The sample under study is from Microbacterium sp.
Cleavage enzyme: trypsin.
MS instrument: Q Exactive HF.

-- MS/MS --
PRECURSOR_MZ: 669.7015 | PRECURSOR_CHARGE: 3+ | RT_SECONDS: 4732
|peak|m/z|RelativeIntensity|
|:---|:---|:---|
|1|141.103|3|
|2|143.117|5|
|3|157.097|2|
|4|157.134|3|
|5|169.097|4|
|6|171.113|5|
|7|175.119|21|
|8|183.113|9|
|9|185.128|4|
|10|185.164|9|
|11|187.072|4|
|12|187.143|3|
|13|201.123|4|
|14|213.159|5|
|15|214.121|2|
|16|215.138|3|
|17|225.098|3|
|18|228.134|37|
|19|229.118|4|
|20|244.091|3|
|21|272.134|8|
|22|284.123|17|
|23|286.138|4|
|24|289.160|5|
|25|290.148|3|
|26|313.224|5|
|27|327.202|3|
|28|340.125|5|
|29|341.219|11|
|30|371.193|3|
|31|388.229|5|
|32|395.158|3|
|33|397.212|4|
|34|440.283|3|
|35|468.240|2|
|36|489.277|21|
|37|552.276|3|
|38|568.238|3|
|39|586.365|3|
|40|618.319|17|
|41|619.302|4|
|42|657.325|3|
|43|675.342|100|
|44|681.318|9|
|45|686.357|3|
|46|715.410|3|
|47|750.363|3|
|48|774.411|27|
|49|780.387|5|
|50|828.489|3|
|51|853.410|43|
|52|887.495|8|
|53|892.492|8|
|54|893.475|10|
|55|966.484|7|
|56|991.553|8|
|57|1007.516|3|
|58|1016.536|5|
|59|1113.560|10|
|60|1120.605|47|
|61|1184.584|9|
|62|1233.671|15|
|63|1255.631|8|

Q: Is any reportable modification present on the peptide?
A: Nope.

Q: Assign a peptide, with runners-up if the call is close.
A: GGLIVISHDVELVGETVNR - high, 99%

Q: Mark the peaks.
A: y6 675.342, b11 1120.605, b3 228.134, y7 774.411, y4 489.277, y1 175.119, y5 618.319, b12 1233.671, b4 341.219, internal IV-CO 185.164, internal IS-H2O 183.113, b10 991.553, b9 892.492, y8 887.495, y2-NH3 272.134, internal GL-CO 143.117, a4 313.224, y2 289.160, internal SHD 340.125, internal IV 213.159, y9 1016.536, internal GL 171.113, y3 388.229, internal IS 201.123, internal GE 187.072, internal VE 229.118, internal VGE 286.138, y6-H2O 657.325, internal SH 225.098, b5 440.283, internal VN 214.121, internal VG 157.097
Likely also present: AGVEPADIAAFIPHQANMR [z=3] - y5 619.302, y7 853.410, y9 1113.560, y11 1255.631